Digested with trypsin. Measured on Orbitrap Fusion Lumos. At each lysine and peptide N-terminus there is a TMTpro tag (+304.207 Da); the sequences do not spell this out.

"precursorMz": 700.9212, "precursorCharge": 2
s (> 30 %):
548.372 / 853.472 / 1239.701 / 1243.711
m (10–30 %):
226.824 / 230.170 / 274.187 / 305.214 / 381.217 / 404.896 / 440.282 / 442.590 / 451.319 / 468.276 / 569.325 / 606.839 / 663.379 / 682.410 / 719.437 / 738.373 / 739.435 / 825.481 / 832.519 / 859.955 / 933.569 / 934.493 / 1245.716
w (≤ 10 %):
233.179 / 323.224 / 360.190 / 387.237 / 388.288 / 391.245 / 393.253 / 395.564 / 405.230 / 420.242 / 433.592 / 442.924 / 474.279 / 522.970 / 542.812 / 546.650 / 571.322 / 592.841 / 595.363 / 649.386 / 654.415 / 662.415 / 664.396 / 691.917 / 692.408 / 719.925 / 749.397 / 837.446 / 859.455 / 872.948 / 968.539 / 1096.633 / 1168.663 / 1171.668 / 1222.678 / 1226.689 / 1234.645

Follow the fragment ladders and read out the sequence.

The precursor at m/z 700.9212 with charge 2+ has a neutral mass of 1399.828 Da.

With water plus a proton (19.018) as the starting point, the y ladder from the C-terminus reads:
y1 451.319: +432.301 = K(+304.21)
y2 548.372: +97.053 = P
y3 662.415: +114.043 = N
y4 719.437: +57.022 = G
y5 832.519: +113.082 = L/I
y6 933.569: +101.050 = T
Delta (MH+ - last y): 467.27 = Y with the terminal +304.21

Start at 1.007 (a proton) and follow the b series from the N-terminus:
b1 468.276: +467.269 = Y with the terminal +304.21
b2 569.325: +101.049 = T
b3 682.410: +113.085 = L/I
b4 739.435: +57.025 = G
b5 853.472: +114.037 = N
Beyond the last b ion, up to the whole peptide (MH+, less water): 529.35 = possibly K(+304.21) + P

The assignment is YTLGNPK, and calculation gives its mass as 1399.832 Da. These steps cannot tell L from I.

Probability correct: 99%
Peak identities: 305.214 cleaved tag; 440.282 a1; 451.319 y1; 468.276 b1; 548.372 y2; 569.325 b2; 654.415 a3; 662.415 y3; 664.396 b3-H2O; 682.410 b3; 691.917 p-H2O++; 692.408 p-NH3++; 719.437 y4; 739.435 b4; 825.481 a5; 832.519 y5; 853.472 b5; 933.569 y6